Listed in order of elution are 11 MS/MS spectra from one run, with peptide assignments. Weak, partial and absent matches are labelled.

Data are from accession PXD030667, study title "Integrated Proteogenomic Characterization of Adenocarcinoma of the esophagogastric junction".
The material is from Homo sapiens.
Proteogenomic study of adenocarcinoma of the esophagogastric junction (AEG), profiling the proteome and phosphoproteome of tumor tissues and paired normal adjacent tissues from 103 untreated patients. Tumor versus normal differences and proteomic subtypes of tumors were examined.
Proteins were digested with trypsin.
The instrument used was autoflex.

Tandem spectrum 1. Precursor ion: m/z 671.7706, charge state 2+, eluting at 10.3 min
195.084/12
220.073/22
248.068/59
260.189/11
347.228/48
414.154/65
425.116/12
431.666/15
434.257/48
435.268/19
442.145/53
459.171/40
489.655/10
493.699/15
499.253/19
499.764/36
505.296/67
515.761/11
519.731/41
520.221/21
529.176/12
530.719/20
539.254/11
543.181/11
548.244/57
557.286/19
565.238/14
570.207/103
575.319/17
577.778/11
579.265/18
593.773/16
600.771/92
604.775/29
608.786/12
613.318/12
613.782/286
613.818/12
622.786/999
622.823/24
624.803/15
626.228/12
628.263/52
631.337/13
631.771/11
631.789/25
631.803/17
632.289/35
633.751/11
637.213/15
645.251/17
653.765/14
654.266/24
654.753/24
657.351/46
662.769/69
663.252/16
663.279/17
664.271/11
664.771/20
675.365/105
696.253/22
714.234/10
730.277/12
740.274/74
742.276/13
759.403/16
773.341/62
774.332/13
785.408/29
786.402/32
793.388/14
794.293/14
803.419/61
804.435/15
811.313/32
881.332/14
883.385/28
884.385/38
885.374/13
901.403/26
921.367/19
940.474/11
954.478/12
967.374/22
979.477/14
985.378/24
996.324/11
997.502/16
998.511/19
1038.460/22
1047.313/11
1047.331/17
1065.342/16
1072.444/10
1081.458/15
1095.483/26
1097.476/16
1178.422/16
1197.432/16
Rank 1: SC[Carbamidomethyl]GHQTS[Phospho]ASSLK (confidence 75%); else SC[Carbamidomethyl]GHQT[Phospho]SASSLK (confidence 25%)
The doubt is over which residue is modified.
Fragment assignments, taking the likeliest candidate:
  220.073 a2
  248.068 b2
  347.228 y3
  414.154 a4
  434.257 y4
  442.145 b4
  489.655 b9-H2O 2+
  499.253 y10-H3PO4 2+
  505.296 y5
  519.731 y9 2+
  548.244 y10 2+
  570.207 b5
  579.265 y11-H3PO4 2+
  622.786 parent-H3PO4 2+
  628.263 y11 2+
  662.769 parent-H2O 2+
  663.252 parent-NH3 2+
  675.365 y7-H3PO4
  740.274 b7-H3PO4
  773.341 y7
  803.419 y8-H3PO4
  811.313 b8-H3PO4
  883.385 y8-H2O
  884.385 y8-NH3
  901.403 y8
  940.474 y9-H3PO4
  985.378 b10-H3PO4
  996.324 b9
  997.502 y10-H3PO4
  998.511 y10-H3PO4 M+1
  1038.460 y9
  1065.342 b10-H2O
  1095.483 y10
  1178.422 b11-H2O

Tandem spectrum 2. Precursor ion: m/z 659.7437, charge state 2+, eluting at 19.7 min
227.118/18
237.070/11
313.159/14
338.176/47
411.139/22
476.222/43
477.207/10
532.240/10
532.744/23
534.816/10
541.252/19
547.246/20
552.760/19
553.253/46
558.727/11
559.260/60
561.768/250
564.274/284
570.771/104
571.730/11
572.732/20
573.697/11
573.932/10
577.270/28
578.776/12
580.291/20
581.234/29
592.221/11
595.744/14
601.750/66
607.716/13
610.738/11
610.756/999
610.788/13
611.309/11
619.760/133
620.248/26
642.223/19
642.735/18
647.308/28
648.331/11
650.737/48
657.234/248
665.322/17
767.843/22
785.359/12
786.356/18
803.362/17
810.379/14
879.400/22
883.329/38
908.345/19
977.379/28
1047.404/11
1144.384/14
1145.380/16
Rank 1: SRS[Phospho]YT[Phospho]PEYR (confidence 85%); else S[Phospho]RSYT[Phospho]PEYR (confidence 15%)
The doubt is over which residue is modified.
Precursor mass error: -4.8 ppm
Explained intensity: 62%
Stretches of unproven order: S1-S3, Y4-T5, P6-E7
Fragment assignments, taking the likeliest candidate:
  227.118 b2-NH3
  313.159 b3-H3PO4
  338.176 y2
  411.139 b3
  476.222 b4-H3PO4
  547.246 y4-NH3
  564.274 y4
  607.716 y8-NH3 2+
  610.756 parent-H3PO4 2+
  647.308 y5-H3PO4
  650.737 parent-H2O 2+
  657.234 b5-H3PO4
  810.379 y6-H3PO4
  883.329 b7-H3PO4
  908.345 y6
  977.379 y7-H3PO4
  1144.384 b8
  1145.380 b8 M+1

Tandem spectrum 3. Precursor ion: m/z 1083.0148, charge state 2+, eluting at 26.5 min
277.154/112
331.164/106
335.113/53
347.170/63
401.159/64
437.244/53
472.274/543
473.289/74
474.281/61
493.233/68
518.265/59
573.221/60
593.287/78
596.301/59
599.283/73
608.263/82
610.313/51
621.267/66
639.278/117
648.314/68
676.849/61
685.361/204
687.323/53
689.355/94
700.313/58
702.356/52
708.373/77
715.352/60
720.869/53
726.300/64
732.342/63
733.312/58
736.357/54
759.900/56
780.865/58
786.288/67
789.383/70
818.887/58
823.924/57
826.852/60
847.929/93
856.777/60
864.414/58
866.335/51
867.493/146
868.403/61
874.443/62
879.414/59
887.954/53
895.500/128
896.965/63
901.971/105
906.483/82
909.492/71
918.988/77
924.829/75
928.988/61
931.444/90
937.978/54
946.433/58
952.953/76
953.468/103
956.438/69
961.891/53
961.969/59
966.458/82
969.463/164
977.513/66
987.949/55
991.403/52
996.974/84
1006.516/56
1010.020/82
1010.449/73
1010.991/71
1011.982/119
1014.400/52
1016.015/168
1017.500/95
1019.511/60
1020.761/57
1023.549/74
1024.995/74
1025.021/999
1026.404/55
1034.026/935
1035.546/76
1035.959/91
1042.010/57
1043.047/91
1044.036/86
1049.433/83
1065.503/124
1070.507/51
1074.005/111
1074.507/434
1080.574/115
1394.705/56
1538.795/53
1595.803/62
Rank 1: GSSPSIRPIQGSQGSSS[Phospho]PVEK (confidence 90%)
Precursor mass error: -0.5 ppm
Explained intensity: 32%
Stretches of unproven order: G1-S2, S3-I6, P8-I9, S12-G14, P18-K21
Fragment assignments:
  472.274 y4
  621.267 y5-H2O
  639.278 y5
  676.849 b14 2+
  685.361 b7
  715.352 y7-H3PO4
  726.300 y6
  818.887 y15 2+
  895.500 b9
  1006.516 b10-NH3
  1010.991 y19 2+
  1023.549 b10
  1034.026 parent-H3PO4 2+
  1074.005 parent-H2O 2+
  1074.507 parent-NH3 2+
  1080.574 b11
  1538.795 y15-H3PO4
  1595.803 b17-H3PO4

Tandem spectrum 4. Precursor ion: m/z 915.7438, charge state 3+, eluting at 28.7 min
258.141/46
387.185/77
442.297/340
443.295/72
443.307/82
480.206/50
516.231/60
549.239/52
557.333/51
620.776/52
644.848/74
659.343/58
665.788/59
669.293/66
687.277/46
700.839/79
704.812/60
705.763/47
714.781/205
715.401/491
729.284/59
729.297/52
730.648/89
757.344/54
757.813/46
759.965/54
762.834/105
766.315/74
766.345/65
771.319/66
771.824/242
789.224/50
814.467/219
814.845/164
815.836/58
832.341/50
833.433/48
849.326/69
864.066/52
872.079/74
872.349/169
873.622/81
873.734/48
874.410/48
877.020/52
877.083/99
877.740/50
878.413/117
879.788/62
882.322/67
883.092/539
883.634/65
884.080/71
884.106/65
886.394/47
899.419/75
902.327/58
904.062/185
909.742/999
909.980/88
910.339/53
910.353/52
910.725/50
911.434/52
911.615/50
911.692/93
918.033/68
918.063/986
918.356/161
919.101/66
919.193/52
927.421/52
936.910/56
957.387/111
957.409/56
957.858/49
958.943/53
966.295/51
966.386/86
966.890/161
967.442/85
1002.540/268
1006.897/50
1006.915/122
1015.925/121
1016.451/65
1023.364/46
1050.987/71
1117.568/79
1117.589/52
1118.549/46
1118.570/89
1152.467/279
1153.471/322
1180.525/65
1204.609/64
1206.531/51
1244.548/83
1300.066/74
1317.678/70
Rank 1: EKEEETKTS[Phospho]NGDLSDSTVSADPVVK (confidence 60%); else EKEEETKT[Phospho]SNGDLSDSTVSADPVVK (confidence 30%); else EKEEET[Phospho]KTSNGDLSDSTVSADPVVK (confidence 10%)
The doubt is over which residue is modified.
Fragment assignments, taking the likeliest candidate:
  258.141 b2
  387.185 b3
  442.297 y4
  516.231 b4
  557.333 y5
  659.343 y13 2+
  665.788 b12-H3PO4 2+
  705.763 b12-H2O 2+
  714.781 b12 2+
  715.401 y7
  729.297 b6-NH3
  771.319 b13 2+
  814.467 y8
  814.845 b14 2+
  872.349 b15 2+
  874.410 b7
  883.092 parent-H3PO4 3+
  909.742 parent-H2O 3+
  927.421 y18-H2O 2+
  957.387 b17-H2O 2+
  966.386 b17 2+
  966.890 b17 2+ M+1
  1002.540 y10
  1006.915 b18-H2O 2+
  1015.925 b18 2+
  1050.987 y20 2+
  1117.568 y11
  1118.570 y11 M+1
  1152.467 b21 2+
  1204.609 y12
  1244.548 y23 2+
  1300.066 b24 2+
  1317.678 y13

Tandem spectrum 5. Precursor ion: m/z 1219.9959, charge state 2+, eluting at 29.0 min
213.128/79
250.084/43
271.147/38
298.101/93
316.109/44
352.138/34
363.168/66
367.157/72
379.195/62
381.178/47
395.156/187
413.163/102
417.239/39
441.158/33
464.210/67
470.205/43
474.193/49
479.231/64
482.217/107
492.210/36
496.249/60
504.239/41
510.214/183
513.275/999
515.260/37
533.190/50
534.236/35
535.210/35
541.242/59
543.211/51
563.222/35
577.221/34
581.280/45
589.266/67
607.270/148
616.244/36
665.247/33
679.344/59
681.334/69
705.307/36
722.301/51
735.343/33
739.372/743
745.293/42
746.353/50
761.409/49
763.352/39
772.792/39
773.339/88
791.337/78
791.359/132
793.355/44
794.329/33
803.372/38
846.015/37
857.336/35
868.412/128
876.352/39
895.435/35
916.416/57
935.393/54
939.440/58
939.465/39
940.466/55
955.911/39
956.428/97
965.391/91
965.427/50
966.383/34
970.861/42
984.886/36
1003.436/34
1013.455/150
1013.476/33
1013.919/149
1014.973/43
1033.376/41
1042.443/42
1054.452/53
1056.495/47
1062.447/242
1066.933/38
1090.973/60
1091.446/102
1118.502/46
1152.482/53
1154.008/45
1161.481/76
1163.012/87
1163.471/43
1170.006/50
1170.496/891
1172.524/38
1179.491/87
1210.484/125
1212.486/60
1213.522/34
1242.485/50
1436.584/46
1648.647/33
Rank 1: EEGPPPPSPDGASS[Phospho]DAEPEPPSGR (confidence 50%); else EEGPPPPSPDGAS[Phospho]SDAEPEPPSGR (confidence 35%)
The doubt is over which residue is modified.
Fragment assignments, taking the likeliest candidate:
  298.101 b3-H2O
  316.109 b3
  379.195 int PPPS
  381.178 int EGPP
  395.156 b4-H2O
  413.163 b4
  492.210 b5-H2O
  496.249 y5-NH3
  510.214 b5
  513.275 y5
  589.266 b6-H2O
  607.270 b6
  739.372 y7
  773.339 b8-H2O
  791.359 b8
  868.412 y8
  916.416 y19-H3PO4 2+
  939.465 y9
  965.391 y19 2+
  1003.436 b10
  1013.455 y21-H3PO4 2+
  1013.919 y20 2+
  1042.443 b11-H2O
  1062.447 y21 2+
  1090.973 y22 2+
  1436.584 y14
  1648.647 y16

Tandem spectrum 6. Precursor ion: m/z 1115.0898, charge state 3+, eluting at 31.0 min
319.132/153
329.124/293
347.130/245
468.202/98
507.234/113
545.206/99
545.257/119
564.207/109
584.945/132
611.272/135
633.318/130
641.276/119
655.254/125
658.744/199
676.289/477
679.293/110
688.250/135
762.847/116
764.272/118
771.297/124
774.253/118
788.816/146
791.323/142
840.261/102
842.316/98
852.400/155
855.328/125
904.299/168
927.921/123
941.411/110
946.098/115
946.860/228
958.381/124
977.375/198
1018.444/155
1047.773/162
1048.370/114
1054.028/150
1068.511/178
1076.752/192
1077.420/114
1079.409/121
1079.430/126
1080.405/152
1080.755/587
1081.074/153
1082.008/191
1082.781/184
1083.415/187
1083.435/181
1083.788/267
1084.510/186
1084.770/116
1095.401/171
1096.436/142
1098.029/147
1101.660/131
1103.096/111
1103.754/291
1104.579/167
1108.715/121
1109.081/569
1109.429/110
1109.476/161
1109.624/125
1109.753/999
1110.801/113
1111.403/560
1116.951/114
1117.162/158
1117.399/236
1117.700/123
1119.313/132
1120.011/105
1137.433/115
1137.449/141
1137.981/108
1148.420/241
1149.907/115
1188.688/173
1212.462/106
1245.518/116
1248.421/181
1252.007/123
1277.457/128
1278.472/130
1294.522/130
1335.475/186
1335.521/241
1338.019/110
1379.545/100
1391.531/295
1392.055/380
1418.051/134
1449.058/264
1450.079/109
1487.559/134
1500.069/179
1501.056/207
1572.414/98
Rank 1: GGTMTDLDEQEDESMETTGKDEDENS[Phospho]TGNK (confidence 25%); else GGTMTDLDEQEDESMETT[Phospho]GKDEDENSTGNK (confidence 10%); else GGTMTDLDEQEDESMET[Phospho]TGKDEDENSTGNK (confidence 10%); else GGTMTDLDEQEDESMETTGKDEDENST[Phospho]GNK (confidence 5%)
The doubt is over which residue is modified.
Fragment assignments, taking the likeliest candidate:
  329.124 b4-H2O
  545.206 b6-H2O
  658.744 y11 2+
  676.289 b7
  791.323 b8
  1109.081 parent-H2O 3+
  1109.429 parent-NH3 3+
  1148.420 y20 2+
  1212.462 y21 2+
  1379.545 b25 2+
  1450.079 y26-H3PO4 2+

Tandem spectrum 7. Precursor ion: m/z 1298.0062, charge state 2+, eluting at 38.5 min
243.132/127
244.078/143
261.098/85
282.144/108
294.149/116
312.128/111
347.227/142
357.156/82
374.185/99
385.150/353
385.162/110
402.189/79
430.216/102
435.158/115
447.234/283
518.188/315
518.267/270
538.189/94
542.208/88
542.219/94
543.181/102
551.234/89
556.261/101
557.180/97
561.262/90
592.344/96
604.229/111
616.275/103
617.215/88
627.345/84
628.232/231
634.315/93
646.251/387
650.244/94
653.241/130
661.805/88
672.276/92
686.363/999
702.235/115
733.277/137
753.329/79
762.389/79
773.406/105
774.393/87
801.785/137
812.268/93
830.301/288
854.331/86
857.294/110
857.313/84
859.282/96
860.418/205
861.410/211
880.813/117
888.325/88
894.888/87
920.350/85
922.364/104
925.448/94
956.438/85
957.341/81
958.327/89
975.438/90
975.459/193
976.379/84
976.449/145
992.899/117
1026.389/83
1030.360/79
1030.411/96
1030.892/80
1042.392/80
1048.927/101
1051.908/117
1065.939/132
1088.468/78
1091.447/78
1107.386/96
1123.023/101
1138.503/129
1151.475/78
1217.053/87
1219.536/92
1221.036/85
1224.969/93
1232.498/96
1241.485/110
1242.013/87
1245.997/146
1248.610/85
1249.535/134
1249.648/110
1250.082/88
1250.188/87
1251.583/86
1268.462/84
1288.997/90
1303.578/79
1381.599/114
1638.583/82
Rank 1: QC[Carbamidomethyl]LEDSDAGAS[Phospho]NEYDSSPAAWNK (confidence 85%); else QC[Carbamidomethyl]LEDS[Phospho]DAGASNEYDSSPAAWNK (confidence 10%)
The doubt is over which residue is modified.
Precursor mass error: +2.8 ppm
Explained intensity: 38%
Stretches of unproven order: Q1-D5, D7-G9, A10-S11, N12-E13, P18-A19, W21-K23
Fragment assignments, taking the likeliest candidate:
  261.098 a2
  374.185 a3
  385.150 b3-NH3
  430.216 y3-NH3
  447.234 y3
  518.188 int C[Carbamidomethyl]LED
  518.267 y4
  628.232 b5-H2O
  646.251 b5
  686.363 y6
  733.277 b6
  773.406 y7
  830.301 b7-H2O
  860.418 y8
  975.459 y9
  976.379 b9
  1030.360 b10-NH3
  1138.503 y10
  1224.969 y22-H2O 2+
  1249.535 y11-H2O
  1288.997 parent-H2O 2+
  1381.599 y12

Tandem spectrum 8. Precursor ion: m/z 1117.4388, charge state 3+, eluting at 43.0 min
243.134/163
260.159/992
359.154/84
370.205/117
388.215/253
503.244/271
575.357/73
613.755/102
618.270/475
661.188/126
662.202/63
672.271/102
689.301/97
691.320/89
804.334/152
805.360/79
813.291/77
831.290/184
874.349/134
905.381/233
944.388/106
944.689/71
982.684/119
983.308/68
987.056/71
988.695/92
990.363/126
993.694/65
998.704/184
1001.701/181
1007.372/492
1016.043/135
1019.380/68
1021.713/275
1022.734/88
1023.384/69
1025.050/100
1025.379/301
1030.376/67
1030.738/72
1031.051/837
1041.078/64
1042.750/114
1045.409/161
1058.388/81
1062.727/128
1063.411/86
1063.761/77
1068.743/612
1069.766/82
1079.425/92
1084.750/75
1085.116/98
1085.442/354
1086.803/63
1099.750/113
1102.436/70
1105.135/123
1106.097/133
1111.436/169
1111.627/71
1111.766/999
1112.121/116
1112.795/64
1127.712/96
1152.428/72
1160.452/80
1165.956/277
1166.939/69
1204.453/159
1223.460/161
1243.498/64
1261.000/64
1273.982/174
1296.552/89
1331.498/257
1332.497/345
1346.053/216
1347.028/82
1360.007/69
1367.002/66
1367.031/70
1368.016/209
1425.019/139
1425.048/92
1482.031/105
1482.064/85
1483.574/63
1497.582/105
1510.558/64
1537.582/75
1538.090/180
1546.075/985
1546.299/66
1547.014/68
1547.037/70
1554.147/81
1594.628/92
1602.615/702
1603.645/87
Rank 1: DDGDEEGLLTHS[Phospho]EEELEHSQDTDADDGALQ (confidence 55%); else DDGDEEGLLT[Phospho]HSEEELEHSQDTDADDGALQ (confidence 25%); else DDGDEEGLLTHSEEELEHS[Phospho]QDTDADDGALQ (confidence 10%)
The doubt is over which residue is modified.
Fragment assignments, taking the likeliest candidate:
  243.134 y2-NH3
  260.159 y2
  370.205 y4-H2O
  388.215 y4
  503.244 y5
  618.270 y6
  661.188 b6
  672.271 y7-NH3
  689.301 y7
  804.334 y8
  813.291 b8-H2O
  831.290 b8
  905.381 y9
  944.388 b9
  1058.388 b18 2+
  1111.436 parent-H2O 3+
  1111.766 parent-NH3 3+
  1165.956 b20 2+
  1223.460 b21 2+
  1273.982 b22 2+
  1296.552 y24-H3PO4 2+
  1331.498 b23 2+
  1367.031 b24 2+
  1482.031 b26 2+
  1483.574 y14-H2O
  1510.558 b27 2+
  1537.582 b28-NH3 2+
  1538.090 b28-NH3 2+ M+1
  1546.075 b28 2+
  1602.615 b29 2+

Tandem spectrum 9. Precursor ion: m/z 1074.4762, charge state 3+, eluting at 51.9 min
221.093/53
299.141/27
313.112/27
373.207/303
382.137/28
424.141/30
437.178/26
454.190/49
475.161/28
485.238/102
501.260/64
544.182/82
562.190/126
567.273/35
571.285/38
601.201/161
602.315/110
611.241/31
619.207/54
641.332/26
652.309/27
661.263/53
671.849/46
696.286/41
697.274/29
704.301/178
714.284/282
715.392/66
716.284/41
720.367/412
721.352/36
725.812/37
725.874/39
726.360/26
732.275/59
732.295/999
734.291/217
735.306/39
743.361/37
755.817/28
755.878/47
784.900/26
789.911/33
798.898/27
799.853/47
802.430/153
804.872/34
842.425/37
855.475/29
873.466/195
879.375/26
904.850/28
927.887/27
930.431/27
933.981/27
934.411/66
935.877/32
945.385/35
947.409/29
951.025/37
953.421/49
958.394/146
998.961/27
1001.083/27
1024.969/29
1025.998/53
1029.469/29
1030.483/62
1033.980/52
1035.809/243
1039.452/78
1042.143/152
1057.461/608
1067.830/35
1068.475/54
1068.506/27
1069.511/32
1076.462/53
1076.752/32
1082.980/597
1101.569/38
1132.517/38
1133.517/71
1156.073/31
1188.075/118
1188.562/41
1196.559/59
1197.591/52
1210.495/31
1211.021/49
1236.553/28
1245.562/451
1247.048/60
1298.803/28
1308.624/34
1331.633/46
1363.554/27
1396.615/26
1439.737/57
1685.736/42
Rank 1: SC[Carbamidomethyl]DGAAGLPEVPAESSSS[Phospho]PPGSEVASLTQPEK (confidence 30%); else SC[Carbamidomethyl]DGAAGLPEVPAESS[Phospho]SSPPGSEVASLTQPEK (confidence 30%); else SC[Carbamidomethyl]DGAAGLPEVPAES[Phospho]SSSPPGSEVASLTQPEK (confidence 15%); else SC[Carbamidomethyl]DGAAGLPEVPAESSS[Phospho]SPPGSEVASLTQPEK (confidence 10%)
The doubt is over which residue is modified.
Fragment assignments, taking the likeliest candidate:
  373.207 y3
  501.260 y4
  544.182 b6-H2O
  562.190 b6
  567.273 int PPGSEV
  601.201 b7-H2O
  602.315 y5
  619.207 b7
  671.849 y13 2+
  704.301 a8
  714.284 b8-H2O
  715.392 y6
  720.367 y14 2+
  732.295 b8
  802.430 y7
  873.466 y8
  934.411 y18 2+
  958.394 b10
  1029.469 a11
  1033.980 y21-H3PO4 2+
  1039.452 b11-H2O
  1057.461 b11
  1068.475 parent-H2O 3+
  1082.980 y21 2+
  1101.569 y10
  1132.517 y22 2+
  1196.559 y24-H3PO4 2+
  1236.553 y24-H2O 2+
  1245.562 y24 2+
  1439.737 y14

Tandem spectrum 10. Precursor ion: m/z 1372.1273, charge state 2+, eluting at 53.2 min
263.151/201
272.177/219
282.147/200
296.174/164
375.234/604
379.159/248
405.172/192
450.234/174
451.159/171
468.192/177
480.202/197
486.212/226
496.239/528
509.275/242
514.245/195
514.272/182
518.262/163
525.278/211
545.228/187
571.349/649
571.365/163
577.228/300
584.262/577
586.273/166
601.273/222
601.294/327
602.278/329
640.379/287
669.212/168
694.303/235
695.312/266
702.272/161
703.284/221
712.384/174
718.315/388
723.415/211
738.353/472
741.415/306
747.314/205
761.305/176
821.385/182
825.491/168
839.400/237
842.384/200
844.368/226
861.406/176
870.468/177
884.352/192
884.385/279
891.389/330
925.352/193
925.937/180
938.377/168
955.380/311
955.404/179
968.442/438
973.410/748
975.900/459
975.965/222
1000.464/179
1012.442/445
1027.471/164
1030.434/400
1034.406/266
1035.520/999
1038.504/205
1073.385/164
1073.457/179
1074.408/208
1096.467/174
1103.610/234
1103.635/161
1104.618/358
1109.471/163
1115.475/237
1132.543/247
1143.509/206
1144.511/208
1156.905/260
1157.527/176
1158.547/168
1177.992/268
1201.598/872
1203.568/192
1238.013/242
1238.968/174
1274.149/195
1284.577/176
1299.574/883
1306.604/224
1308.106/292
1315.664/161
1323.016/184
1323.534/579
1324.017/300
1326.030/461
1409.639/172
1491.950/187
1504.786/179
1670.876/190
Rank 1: EPTSVSENEGISTIPS[Phospho]PVTS[Phospho]PVLSR (confidence 98%)
Precursor mass error: -0.1 ppm
Explained intensity: 31%
Stretches of unproven order: E1-V5, E7-N8, S12-I14, P15-S16, P17-V18, P21-V22, L23-R25
Fragment assignments:
  375.234 y3
  496.239 b5-H2O
  514.245 b5
  571.349 y5
  601.273 b6
  640.379 y6-H3PO4
  738.353 y6
  741.415 y7-H3PO4
  821.385 y7-H2O
  839.400 y7
  844.368 b8
  955.404 b9-H2O
  973.410 b9
  1030.434 b10
  1035.520 y9
  1143.509 b11
  1144.511 b11 M+1
  1201.598 y11-H3PO4
  1299.574 y11

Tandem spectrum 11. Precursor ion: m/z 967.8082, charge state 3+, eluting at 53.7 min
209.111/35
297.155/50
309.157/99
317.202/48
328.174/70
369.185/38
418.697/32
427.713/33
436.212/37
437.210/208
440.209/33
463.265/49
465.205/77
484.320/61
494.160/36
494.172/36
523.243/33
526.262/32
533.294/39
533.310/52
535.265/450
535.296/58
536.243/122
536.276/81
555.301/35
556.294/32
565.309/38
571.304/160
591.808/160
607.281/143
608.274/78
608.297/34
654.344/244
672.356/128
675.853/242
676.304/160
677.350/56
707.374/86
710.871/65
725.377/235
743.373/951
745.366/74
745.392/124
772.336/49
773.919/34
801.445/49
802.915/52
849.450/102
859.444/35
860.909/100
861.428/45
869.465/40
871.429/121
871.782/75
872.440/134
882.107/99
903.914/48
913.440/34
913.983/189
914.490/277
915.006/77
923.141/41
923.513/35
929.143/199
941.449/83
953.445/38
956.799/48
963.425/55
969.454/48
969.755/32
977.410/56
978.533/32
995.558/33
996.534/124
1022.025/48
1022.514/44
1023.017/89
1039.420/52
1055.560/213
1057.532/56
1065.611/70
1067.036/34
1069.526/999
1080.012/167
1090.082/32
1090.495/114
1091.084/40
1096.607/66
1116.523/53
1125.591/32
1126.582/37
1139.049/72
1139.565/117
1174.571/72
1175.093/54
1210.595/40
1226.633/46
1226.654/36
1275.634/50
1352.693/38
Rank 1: TAPTSTIAPGVVMASS[Phospho]PALPTQPAEEAAR (confidence 60%); else TAPTSTIAPGVVMAS[Phospho]SPALPTQPAEEAAR (confidence 30%)
The doubt is over which residue is modified.
Fragment assignments, taking the likeliest candidate:
  297.155 int QPA
  436.212 y8 2+
  440.209 b5-H2O
  526.262 y10-H2O 2+
  535.265 y10 2+
  571.304 int PTSTIA
  591.808 y11 2+
  654.344 b7-H2O
  672.356 b7
  675.853 y13 2+
  725.377 b8-H2O
  743.373 y7
  871.429 y8
  872.440 y8 M+1
  903.914 y17 2+
  953.445 y18 2+
  978.533 b11-H2O
  996.534 b11
  1069.526 y10
  1080.012 y21 2+
  1226.654 b13